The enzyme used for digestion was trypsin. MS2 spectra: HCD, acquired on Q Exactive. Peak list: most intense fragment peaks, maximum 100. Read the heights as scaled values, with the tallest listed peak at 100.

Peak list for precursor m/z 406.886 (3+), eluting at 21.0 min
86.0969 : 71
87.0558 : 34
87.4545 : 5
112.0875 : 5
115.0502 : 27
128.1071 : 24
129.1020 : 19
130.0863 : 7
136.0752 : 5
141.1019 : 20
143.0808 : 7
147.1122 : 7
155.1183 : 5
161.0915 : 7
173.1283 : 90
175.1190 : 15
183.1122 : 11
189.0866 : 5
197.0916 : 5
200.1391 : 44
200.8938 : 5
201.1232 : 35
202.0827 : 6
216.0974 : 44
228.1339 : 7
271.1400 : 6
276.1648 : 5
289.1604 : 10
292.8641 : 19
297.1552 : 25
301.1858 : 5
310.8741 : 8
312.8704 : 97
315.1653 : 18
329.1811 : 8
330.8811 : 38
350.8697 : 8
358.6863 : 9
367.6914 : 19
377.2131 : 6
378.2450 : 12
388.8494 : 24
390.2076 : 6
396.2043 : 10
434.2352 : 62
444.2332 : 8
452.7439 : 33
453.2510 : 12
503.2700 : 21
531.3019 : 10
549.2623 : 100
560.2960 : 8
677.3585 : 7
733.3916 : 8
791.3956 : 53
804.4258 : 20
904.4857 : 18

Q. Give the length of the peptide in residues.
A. The peptide is 10 residues long.

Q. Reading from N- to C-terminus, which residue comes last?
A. It is arginine (R).

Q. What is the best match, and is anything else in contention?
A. {"VTNIK[GG]DGTTR": "99%"}

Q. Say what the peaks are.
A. 175.12 is y1 +R; 276.16 is y2 +T; 377.21 is y3 +T; 434.24 is y4 +G; 549.26 is y5 +D; 791.40 is y6 +K[GG]; 396.20 is y6^2; 904.49 is y7 +I; 452.74 is y7^2; 560.30 is y9^2 +TN; 201.12 is b2 +VT; 315.17 is b3 +N; 444.23 is y7-NH3^2; 183.11 is b2-H2O; 297.16 is b3-H2O; 173.13 is a2; 200.14 is NI-CO internal; 216.10 is TN internal; 228.13 is NI internal; 329.18 is TNI internal; 86.10 is immonium L/I; 87.06 is immonium N; 112.09 is immonium R-NH3

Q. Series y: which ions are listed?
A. y1, y2, y3, y4, y5, y6, y7 and y9.

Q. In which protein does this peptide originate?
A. Argininosuccinate synthase (Ass1, P16460), residues 235 to 244.

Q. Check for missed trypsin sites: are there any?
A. Count: 0.